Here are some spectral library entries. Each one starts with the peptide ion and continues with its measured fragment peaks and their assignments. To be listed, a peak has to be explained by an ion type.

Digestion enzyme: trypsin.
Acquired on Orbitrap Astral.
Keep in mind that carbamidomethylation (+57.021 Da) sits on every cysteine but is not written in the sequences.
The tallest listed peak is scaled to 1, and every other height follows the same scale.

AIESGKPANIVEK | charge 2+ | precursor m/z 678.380
129.10 ... 0.70 y1-H2O, 147.11 ... 0.35 y1, 157.13 ... 0.76 a2, 185.13 ... 0.85 b2, 186.12 ... 0.31 int. GK
258.14 ... 0.36 y2-H2O, 273.15 ... 0.21 int. SGK, 276.15 ... 0.42 y2, 375.22 ... 0.21 y3, 586.32 ... 0.23 b6
770.44 ... 1.00 y7, 981.53 ... 0.27 b10, 1042.59 ... 0.35 y10
Estimated confidence: 0.99